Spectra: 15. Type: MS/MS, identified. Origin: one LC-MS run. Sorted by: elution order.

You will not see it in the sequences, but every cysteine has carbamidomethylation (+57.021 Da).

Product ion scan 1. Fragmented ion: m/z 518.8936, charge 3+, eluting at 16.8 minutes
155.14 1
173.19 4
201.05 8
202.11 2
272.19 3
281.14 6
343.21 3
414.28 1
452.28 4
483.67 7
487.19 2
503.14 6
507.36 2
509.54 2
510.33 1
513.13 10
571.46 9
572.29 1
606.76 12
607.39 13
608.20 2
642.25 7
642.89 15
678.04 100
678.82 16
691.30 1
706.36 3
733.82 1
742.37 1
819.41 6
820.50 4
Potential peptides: {"AEAAADDDNTDKYR": "fairly high, 90%"}
Elemental formula: C62H95N19O28
Stretches of unproven order: A1-E2, D6-R14
Fragment annotation:
571.46  y9^2
606.76  y10^2
642.25  y11^2
678.04  y12^2
452.28  y12^3
201.05  b2
272.19  b3
343.21  b4
414.28  b5
173.19  a2
513.13  prec-H2O^3

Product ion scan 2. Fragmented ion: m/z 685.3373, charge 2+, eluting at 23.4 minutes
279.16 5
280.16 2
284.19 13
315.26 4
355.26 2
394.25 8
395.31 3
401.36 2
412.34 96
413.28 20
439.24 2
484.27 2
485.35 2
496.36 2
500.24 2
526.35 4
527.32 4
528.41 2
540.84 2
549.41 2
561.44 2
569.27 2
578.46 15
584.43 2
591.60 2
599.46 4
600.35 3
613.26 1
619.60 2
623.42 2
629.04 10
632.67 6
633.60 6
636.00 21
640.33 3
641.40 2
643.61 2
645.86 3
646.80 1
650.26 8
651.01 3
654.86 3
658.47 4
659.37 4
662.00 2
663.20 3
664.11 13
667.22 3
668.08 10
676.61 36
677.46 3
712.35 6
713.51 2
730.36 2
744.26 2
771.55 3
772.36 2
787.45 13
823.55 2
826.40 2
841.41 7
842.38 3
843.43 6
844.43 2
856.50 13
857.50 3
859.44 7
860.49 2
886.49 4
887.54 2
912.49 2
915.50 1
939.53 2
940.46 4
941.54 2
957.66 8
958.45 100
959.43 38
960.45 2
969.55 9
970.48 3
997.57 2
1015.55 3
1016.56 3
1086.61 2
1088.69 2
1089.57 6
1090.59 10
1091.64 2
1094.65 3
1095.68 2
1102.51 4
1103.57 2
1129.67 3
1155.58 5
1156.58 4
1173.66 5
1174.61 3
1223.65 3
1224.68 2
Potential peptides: {"VPASEDMIDPPAK": "high, 99%"}
Elemental formula: C59H96N14O21S
Stretches of unproven order: P11-A12
Fragment annotation:
315.26  y3
412.34  y4
527.32  y5
640.33  y6
771.55  y7
886.49  y8
1015.55  y9
1102.51  y10
1173.66  y11
636.00  y12^2
484.27  b5
599.46  b6
730.36  b7
843.43  b8
958.45  b9
1223.65  b12
394.25  y4-H2O
623.42  y6-NH3
1155.58  y11-H2O
578.46  y11-H2O^2
712.35  b7-H2O
940.46  b9-H2O
676.61  prec-H2O^2
413.28  y4 iso1
528.41  y5 iso1
641.40  y6 iso1
713.51  b7-H2O iso1
772.36  y7 iso1
844.43  b8 iso1
887.54  y8 iso1
941.54  b9-H2O iso1
959.43  b9 iso1
1103.57  y10 iso1
1174.61  y11 iso1
1224.68  b12 iso1

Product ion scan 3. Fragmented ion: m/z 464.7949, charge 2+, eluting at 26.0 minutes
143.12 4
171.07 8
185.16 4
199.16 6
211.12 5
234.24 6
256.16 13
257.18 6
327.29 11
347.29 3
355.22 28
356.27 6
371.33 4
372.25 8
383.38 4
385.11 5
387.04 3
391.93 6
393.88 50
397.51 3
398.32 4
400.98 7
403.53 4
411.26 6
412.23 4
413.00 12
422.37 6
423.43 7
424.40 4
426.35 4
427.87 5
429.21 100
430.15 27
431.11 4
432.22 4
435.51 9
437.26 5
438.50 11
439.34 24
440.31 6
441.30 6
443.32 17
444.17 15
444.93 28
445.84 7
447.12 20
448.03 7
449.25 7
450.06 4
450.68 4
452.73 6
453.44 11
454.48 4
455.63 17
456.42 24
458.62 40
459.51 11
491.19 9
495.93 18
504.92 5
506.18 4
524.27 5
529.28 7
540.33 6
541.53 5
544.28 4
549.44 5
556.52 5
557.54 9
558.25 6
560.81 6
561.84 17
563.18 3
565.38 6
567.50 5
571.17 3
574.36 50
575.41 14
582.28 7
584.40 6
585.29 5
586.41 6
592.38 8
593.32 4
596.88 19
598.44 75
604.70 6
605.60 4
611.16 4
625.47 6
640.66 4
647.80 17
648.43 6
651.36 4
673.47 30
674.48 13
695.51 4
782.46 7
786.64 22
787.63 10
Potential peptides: {"AALVLNISK": "high, 99%"}
Elemental formula: C42H77N11O12
Stretches of unproven order: L5-N6
Fragment annotation:
234.24  y2
347.29  y3
574.36  y5
673.47  y6
786.64  y7
393.88  y7^2
429.21  y8^2
143.12  b2
256.16  b3
355.22  b4
582.28  b6
695.51  b7
782.46  b8
443.32  y4-H2O
565.38  b6-NH3
327.29  a4
356.27  b4 iso1
575.41  y5 iso1
674.48  y6 iso1
787.63  y7 iso1

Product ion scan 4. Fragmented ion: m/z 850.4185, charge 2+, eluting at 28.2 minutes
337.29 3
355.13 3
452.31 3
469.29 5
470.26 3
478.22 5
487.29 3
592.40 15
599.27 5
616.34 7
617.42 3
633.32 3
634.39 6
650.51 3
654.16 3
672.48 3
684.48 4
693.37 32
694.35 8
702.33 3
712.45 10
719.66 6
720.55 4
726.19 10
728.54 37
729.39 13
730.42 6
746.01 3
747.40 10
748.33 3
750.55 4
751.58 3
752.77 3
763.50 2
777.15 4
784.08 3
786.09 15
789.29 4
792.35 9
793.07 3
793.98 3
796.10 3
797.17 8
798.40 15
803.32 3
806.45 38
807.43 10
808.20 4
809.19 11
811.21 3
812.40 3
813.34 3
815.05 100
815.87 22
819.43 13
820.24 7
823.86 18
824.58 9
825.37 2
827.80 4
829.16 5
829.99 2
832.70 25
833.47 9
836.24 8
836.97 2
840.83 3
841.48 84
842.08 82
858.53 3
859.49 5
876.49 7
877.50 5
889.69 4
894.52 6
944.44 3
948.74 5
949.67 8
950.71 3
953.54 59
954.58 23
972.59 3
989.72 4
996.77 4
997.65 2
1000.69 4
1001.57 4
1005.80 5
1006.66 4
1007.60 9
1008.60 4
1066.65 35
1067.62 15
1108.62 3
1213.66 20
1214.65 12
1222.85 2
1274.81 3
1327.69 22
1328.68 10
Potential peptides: {"EDKNFLFLTNSSER": "high, 99%"}
Elemental formula: C74H114N20O26
Stretches of unproven order: S11-R14
Fragment annotation:
478.22  y4
592.40  y5
693.37  y6
806.45  y7
953.54  y8
1066.65  y9
1213.66  y10
1327.69  y11
728.54  y12^2
786.09  y13^2
487.29  b4
634.39  b5
747.40  b6
894.52  b7
1007.60  b8
1108.62  b9
355.13  b3-H2O
469.29  b4-H2O
616.34  b5-H2O
876.49  b7-H2O
841.48  prec-H2O^2
694.35  y6 iso1
748.33  b6 iso1
807.43  y7 iso1
954.58  y8 iso1
1008.60  b8 iso1
1067.62  y9 iso1
1214.65  y10 iso1
1328.68  y11 iso1

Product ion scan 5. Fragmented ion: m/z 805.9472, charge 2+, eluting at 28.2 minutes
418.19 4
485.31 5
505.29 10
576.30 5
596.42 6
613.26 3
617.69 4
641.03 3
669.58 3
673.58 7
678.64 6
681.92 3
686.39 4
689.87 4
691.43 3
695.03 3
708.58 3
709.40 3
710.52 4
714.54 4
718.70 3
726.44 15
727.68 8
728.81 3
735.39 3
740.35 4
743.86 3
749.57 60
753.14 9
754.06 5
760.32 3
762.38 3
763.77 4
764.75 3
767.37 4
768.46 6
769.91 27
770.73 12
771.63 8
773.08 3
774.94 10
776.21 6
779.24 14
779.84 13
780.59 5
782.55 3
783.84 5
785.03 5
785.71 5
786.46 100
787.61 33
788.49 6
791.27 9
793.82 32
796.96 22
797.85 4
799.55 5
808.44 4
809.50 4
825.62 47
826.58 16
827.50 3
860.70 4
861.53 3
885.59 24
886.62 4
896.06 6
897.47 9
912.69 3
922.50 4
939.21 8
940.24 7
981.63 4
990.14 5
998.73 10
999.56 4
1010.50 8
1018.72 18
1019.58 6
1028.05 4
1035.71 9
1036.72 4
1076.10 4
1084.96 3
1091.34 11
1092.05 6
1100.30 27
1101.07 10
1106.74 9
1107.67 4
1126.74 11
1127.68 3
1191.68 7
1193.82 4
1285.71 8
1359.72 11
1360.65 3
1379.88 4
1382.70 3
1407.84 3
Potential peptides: {"GVVTQQLVPLASGEGR": "high, 99%"}
Elemental formula: C69H119N21O23
Stretches of unproven order: G1-Q5, P9-L10, G13-E14, G15-R16
Fragment annotation:
505.29  y5
576.30  y6
786.46  y8
885.59  y9
998.73  y10
1126.74  y11
485.31  b5
726.44  b7
825.62  b8
1035.71  b10
1106.74  b11
1193.82  b12
1379.88  b14
768.46  y8-H2O
981.63  y10-NH3
596.42  b6-NH3
708.58  b7-H2O
1018.72  b10-NH3
796.96  prec-H2O^2
787.61  y8 iso1
826.58  b8 iso1
886.62  y9 iso1
999.56  y10 iso1
1019.58  b10-NH3 iso1
1036.72  b10 iso1
1107.67  b11 iso1
1127.68  y11 iso1

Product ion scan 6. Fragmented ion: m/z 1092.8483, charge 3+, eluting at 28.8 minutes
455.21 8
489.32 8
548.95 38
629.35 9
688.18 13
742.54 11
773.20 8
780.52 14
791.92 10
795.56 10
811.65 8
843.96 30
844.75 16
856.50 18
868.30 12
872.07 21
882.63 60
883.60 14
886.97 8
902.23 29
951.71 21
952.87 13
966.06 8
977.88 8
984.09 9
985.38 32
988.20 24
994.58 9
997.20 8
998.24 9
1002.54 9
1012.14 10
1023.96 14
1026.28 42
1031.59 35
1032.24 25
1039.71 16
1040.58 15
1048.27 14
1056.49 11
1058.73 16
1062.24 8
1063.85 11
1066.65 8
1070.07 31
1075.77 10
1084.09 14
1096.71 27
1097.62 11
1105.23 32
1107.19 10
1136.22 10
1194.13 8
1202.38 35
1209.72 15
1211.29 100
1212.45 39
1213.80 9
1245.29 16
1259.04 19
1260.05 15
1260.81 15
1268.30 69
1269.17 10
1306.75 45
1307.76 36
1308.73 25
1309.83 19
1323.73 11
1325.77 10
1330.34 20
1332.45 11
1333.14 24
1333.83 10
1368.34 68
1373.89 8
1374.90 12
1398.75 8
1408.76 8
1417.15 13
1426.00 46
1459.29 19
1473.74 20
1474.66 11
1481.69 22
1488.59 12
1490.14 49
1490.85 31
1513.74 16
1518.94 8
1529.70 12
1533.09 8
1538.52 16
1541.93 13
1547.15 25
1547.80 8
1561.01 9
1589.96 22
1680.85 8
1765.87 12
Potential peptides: {"ALIEDAENPDSENDFGHNVIPMLHEEGKR": "high, 99%"}
Elemental formula: C139H214N40O50S
Stretches of unproven order: A1-L2, A6-E7, P9-D10, S11-E12, F15-G16, H17-N18, P21-M22, L23-H24, G27-R29
Fragment annotation:
489.32  y4
868.30  y7
548.95  y9^2
1209.72  y10
780.52  y13^2
882.63  y15^2
997.20  y17^2
1105.23  y19^2
1211.29  y21^2
1268.30  y22^2
1368.34  y24^2
1426.00  y25^2
1490.14  y26^2
1547.15  y27^2
1031.59  y27^3
742.54  b7
856.50  b8
1398.75  b13
1513.74  b14
985.38  b18^2
1330.34  b24^2
1459.29  b26^2
1096.71  y9 or y19-NH3^2

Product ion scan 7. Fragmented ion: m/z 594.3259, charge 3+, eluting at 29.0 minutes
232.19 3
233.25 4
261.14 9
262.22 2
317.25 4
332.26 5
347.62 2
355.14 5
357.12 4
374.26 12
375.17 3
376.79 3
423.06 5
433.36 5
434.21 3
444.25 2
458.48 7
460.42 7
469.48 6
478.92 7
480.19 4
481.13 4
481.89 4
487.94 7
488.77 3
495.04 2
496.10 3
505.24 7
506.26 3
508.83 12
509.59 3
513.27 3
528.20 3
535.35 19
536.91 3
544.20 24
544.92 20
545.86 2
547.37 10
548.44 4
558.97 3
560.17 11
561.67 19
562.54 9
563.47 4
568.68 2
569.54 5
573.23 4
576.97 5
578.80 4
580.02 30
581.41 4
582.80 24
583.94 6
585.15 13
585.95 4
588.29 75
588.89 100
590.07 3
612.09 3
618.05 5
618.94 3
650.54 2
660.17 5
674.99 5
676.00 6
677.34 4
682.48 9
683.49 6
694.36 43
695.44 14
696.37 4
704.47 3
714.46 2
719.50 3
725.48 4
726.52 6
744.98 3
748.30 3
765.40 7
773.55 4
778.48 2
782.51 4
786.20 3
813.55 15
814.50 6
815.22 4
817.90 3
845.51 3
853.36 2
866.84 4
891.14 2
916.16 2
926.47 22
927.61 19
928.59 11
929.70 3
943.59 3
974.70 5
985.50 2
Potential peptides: {"FKEAALIAATAFNTNAK": "high, 99%"}
Elemental formula: C81H129N21O24
Stretches of unproven order: F1-L6, I7-T10, F12-N13, N15-K17
Fragment annotation:
332.26  y3
433.36  y4
694.36  y6
765.40  y7
561.67  y11^2
508.83  b10^2
544.20  b11^2
535.35  b11-H2O^2
547.37  y5 or b5
588.29  prec-H2O^3
695.44  y6 iso1

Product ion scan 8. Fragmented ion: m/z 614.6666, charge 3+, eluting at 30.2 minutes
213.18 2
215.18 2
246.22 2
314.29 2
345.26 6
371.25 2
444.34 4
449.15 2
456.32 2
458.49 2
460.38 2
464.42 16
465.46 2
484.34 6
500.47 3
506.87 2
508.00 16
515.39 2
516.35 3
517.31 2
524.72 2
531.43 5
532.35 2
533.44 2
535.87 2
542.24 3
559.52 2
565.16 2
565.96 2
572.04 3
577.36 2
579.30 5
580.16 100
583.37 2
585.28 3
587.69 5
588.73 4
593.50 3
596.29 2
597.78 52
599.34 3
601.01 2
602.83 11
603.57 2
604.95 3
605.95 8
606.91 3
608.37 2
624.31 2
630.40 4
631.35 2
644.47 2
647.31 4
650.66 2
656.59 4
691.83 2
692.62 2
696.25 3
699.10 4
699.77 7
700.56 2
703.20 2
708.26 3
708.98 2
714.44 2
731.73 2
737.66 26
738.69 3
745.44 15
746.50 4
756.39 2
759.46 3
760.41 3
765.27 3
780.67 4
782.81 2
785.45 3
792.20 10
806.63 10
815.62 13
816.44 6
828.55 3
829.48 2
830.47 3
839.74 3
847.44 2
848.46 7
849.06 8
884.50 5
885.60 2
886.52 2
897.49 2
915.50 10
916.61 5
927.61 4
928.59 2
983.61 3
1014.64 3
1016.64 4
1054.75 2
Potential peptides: {"LVTIDGTQSPAEVAEAIK": "high, 99%"}
Elemental formula: C80H136N20O29
Stretches of unproven order: L1-V2, T3-G6, T7-Q8, E15-A16, I17-K18
Fragment annotation:
460.38  y4
531.43  y5
630.40  y6
759.46  y7
830.47  y8
927.61  y9
464.42  y9^2
1014.64  y10
508.00  y10^2
815.62  y16^2
213.18  b2
599.34  b6
828.55  b8
915.50  b9
792.20  b16^2
806.63  y16-H2O^2
597.78  b12-H2O^2
532.35  y5 iso1
631.35  y6 iso1
916.61  b9 iso1
928.59  y9 iso1

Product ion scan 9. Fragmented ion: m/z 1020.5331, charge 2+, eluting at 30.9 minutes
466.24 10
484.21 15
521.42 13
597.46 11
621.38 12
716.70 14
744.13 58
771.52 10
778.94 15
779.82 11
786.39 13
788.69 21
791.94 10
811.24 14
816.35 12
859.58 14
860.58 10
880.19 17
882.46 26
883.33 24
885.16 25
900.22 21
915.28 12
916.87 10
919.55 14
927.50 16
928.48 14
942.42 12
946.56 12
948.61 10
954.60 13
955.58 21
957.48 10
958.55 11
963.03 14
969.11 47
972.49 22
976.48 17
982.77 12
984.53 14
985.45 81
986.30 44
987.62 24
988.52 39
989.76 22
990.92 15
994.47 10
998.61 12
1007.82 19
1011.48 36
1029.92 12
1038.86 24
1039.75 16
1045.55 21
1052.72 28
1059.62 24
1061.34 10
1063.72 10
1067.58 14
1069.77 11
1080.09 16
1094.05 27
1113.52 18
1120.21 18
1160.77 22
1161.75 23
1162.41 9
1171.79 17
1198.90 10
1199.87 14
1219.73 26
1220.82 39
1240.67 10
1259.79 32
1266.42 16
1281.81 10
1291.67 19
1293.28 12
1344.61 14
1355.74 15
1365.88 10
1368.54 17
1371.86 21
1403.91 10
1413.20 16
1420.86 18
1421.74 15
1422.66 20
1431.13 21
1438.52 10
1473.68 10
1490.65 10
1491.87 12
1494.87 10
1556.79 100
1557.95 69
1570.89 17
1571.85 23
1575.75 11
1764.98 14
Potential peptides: {"LALGEPAEVTAEAGEQVVTR": "high, 99%"}
Elemental formula: C87H146N24O32
Stretches of unproven order: L1-E5, P6-E8, G14-V18, T19-R20
Fragment annotation:
788.69  y7
859.58  y8
988.52  y9
1059.62  y10
1160.77  y11
1259.79  y12
1556.79  y15
484.21  b5
1052.72  b11
1764.98  b18
771.52  y7-NH3
466.24  b5-H2O
1291.67  b14-H2O
1420.86  b15-H2O
1011.48  prec-H2O^2
860.58  y8 iso1
1421.74  b15-H2O iso1
1557.95  y15 iso1

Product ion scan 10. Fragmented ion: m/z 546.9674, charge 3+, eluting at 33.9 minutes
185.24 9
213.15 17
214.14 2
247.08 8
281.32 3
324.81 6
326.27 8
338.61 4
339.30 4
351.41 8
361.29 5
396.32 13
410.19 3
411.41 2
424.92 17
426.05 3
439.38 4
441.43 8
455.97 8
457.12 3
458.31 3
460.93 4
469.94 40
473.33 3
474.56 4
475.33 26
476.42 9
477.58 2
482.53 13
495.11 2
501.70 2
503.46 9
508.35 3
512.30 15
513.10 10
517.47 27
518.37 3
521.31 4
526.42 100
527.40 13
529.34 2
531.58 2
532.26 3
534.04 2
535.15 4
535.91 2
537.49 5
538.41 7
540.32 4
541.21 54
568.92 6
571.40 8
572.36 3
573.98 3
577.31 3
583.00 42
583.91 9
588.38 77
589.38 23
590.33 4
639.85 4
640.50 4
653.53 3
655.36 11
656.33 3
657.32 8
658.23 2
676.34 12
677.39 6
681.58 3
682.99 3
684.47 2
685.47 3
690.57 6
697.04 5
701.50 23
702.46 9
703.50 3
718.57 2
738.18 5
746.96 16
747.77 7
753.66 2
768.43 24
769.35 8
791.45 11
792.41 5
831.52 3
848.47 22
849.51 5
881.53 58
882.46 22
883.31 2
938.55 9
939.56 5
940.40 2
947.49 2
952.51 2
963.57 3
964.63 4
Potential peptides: {"YREGAVDFILNTLK": "high, 99%"}
Elemental formula: C75H119N19O22
Stretches of unproven order: Y1-A5, T12-L13
Fragment annotation:
361.29  y3
475.33  y4
588.38  y5
701.50  y6
848.47  y7
424.92  y7^2
963.57  y8
482.53  y8^2
577.31  b5
676.34  b6
791.45  b7
396.32  b7^2
938.55  b8
469.94  b8^2
526.42  b9^2
583.00  b10^2
639.85  b11^2
746.96  b13^2
458.31  y4-NH3
571.40  y5-NH3
684.47  y6-NH3
517.47  b9-H2O^2
541.21  prec-H2O^3
476.42  y4 iso1
572.36  y5-NH3 iso1
589.38  y5 iso1
677.39  b6 iso1
702.46  y6 iso1
792.41  b7 iso1
849.51  y7 iso1
939.56  b8 iso1

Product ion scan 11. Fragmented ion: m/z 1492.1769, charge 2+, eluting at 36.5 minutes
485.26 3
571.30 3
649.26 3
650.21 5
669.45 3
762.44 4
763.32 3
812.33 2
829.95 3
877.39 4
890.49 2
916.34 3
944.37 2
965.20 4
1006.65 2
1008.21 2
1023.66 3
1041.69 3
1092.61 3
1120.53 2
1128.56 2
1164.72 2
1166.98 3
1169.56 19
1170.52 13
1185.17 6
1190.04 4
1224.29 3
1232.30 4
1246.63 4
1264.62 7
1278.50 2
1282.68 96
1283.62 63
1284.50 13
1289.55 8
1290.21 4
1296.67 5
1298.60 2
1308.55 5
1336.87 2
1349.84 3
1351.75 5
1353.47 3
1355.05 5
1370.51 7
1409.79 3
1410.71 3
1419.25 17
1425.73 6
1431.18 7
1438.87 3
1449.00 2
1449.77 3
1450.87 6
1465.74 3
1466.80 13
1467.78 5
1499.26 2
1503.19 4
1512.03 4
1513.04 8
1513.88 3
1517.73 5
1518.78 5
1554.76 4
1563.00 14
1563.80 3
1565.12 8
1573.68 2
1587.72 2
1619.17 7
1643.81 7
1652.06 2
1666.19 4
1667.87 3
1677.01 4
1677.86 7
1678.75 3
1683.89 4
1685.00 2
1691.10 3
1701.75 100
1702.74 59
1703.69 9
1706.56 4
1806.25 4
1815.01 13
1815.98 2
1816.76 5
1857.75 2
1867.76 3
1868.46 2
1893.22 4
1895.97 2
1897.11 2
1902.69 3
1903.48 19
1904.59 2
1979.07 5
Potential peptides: {"IKDEYIDEYIPSPLSEDNDIIDEEE": "high, 99%"}
Elemental formula: C130H195N27O53
Stretches of unproven order: I1-I6, P11-S12, S15-E25
Fragment annotation:
1517.73  y13
1701.75  y15
1815.01  y16
762.44  b6
877.39  b7
1006.65  b8
1169.56  b9
1282.68  b10
1466.80  b12
1563.80  b13
1677.01  b14
1289.55  y11-H2O
1587.72  y14-NH3
1264.62  b10-H2O
1449.77  b12-NH3
1351.75  a11
1170.52  b9 iso1
1283.62  b10 iso1
1467.78  b12 iso1
1518.78  y13 iso1
1702.74  y15 iso1
1815.98  y16 iso1

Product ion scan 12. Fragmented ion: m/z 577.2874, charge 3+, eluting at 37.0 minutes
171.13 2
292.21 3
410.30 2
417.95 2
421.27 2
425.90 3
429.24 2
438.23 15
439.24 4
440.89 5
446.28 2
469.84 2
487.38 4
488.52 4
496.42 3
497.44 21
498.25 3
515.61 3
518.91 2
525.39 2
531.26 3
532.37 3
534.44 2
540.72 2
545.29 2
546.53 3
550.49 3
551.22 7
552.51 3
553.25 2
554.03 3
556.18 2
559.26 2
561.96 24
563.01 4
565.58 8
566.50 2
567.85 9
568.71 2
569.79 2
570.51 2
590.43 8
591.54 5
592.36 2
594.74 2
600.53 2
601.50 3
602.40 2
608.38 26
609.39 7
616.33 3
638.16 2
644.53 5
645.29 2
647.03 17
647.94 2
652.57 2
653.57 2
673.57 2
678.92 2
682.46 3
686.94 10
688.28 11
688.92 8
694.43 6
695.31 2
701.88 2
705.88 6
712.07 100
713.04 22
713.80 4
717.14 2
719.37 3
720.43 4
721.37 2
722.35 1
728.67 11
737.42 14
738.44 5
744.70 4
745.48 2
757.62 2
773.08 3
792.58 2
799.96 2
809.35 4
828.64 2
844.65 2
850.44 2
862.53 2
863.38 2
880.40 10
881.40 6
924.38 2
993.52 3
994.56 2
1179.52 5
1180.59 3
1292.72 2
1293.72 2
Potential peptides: {"QGMTLYDALEGLYQK": "high, 99%"}
Elemental formula: C77H120N18O25S
Stretches of unproven order: Q1-G2, M3-L5, Q14-K15
Fragment annotation:
438.23  y3
608.38  y5
737.42  y6
850.44  y7
425.90  y7^2
600.53  y10^2
773.08  y13^2
531.26  b5
694.43  b6
809.35  b7
880.40  b8
440.89  b8^2
993.52  b9
497.44  b9^2
561.96  b10^2
1179.52  b11
1292.72  b12
647.03  b12^2
728.67  b13^2
439.24  y3 iso1
609.39  y5 iso1
695.31  b6 iso1
738.44  y6 iso1
881.40  b8 iso1
1180.59  b11 iso1
1293.72  b12 iso1

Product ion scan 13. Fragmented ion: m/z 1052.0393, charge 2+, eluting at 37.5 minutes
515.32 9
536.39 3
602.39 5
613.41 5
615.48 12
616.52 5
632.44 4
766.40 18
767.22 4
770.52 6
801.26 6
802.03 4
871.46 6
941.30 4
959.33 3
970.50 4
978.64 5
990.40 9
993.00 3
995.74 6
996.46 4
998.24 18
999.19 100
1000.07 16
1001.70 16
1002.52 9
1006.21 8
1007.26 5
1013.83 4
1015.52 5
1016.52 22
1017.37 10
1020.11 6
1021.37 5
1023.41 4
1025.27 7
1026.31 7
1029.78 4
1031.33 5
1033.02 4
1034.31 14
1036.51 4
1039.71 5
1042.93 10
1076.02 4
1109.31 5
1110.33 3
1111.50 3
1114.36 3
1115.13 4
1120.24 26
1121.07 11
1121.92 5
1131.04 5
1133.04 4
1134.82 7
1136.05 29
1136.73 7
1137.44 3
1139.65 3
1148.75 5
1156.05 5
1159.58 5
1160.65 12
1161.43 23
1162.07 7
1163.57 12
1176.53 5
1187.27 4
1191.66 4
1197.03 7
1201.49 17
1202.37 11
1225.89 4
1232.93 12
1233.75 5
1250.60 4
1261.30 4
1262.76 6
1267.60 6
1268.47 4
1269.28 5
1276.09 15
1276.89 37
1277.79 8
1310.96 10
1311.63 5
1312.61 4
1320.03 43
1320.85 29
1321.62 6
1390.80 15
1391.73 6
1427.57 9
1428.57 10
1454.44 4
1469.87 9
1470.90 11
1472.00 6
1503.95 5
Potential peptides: {"ILGDSNINLEYTYAFITR": "fairly high, 90%"}
Elemental formula: C96H147N23O30
Stretches of unproven order: I1-N6, E10-Y11, Y13-A14, F15-R18
Fragment annotation:
536.39  y4
770.52  y6
871.46  y7
1163.57  y9
1276.89  y10
1390.80  y11
1503.95  y12
1232.93  b11
1016.52  y8-H2O
1042.93  prec-H2O^2
1017.37  y8-H2O iso1
1233.75  b11 iso1
1277.79  y10 iso1
1391.73  y11 iso1

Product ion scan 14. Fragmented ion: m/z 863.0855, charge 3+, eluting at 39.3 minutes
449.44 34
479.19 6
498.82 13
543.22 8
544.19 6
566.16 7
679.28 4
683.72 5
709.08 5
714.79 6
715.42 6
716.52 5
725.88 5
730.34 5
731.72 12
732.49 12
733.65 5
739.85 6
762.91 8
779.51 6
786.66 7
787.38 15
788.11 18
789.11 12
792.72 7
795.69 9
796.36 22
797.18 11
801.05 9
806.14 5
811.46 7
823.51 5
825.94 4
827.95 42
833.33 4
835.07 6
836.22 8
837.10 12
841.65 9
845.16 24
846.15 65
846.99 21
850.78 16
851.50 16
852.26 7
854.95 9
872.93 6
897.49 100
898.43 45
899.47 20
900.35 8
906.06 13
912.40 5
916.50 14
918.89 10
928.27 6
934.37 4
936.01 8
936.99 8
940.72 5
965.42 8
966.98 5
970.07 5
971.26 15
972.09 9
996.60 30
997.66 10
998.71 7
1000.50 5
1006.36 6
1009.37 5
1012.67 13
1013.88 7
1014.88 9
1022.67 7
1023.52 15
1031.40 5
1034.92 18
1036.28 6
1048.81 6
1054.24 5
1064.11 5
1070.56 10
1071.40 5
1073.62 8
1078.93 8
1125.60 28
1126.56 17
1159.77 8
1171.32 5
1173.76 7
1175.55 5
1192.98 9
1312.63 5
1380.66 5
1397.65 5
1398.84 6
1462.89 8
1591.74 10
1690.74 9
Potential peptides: {"GEDQIGDAILLSDTYVPVEDFYK": "fairly high, 90%"}
Elemental formula: C117H175N25O41
Stretches of unproven order: G1-I5, G6-D7, A8-I9, S12-T14, P17-K23
Fragment annotation:
897.49  y7
449.44  y7^2
996.60  y8
498.82  y8^2
1159.77  y9
731.72  y12^2
845.16  y14^2
936.99  y16^2
543.22  b5
715.42  b7
1012.67  b10
1125.60  b11
1591.74  b15
796.36  b15^2
1690.74  b16
846.15  b16^2
1070.56  y19-H2O^2
787.38  b15-H2O^2
837.10  b16-H2O^2
898.43  y7 iso1
997.66  y8 iso1
1126.56  b11 iso1

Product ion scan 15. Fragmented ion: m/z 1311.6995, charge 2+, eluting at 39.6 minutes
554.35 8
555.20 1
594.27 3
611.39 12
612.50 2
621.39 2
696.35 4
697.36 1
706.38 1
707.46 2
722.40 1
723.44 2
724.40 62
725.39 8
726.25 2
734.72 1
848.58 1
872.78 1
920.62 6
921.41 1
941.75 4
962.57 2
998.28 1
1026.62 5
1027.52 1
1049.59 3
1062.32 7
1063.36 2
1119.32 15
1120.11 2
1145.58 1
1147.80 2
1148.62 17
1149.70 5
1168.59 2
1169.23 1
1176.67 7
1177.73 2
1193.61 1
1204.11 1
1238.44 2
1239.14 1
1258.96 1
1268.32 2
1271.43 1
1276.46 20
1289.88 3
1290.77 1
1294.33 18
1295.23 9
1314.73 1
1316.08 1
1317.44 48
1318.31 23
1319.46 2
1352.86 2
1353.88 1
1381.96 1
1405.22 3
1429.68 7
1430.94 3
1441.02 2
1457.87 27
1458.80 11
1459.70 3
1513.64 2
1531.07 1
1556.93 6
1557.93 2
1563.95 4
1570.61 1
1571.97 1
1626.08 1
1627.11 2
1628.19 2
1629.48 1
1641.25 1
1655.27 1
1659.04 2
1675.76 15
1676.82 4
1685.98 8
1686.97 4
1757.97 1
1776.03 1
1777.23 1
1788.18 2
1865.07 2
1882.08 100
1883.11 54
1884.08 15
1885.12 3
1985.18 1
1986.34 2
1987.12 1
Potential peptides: {"QSAVNAGIPVEVPALTLNNLCGSGLK": "high, 99%"}
Elemental formula: C113H192N32O37S
Stretches of unproven order: Q1-V4, G7-I8, P9-V10, P13-A14, T16-L17, N18-K26
Fragment annotation:
962.57  y9
1176.67  y11
1289.88  y12
1457.87  y14
1556.93  y15
1685.98  y16
1882.08  y18
941.75  y18^2
1026.62  y20^2
1062.32  y21^2
1119.32  y22^2
554.35  b6-NH3
611.39  b7-NH3
723.44  b8-H2O
724.40  b8-NH3
920.62  b10-NH3
1049.59  b11-NH3
1148.62  b12-NH3
555.20  b6-NH3 iso1
612.50  b7-NH3 iso1
725.39  b8-NH3 iso1
1149.70  b12-NH3 iso1
1177.73  y11 iso1
1290.77  y12 iso1
1458.80  y14 iso1
1557.93  y15 iso1
1686.97  y16 iso1
1883.11  y18 iso1

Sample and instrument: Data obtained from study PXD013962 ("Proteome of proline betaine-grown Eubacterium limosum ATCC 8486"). Species sampled: Eubacterium limosum. The sample: strain: ATCC 8486; material: cells; medium: defined medium with 50 mM proline betaine; treatment: growth substrate proline betaine. Protease used: trypsin. The measurements were made on Orbitrap Fusion. Fragments were measured at unit resolution, so match them within 0.5 m/z.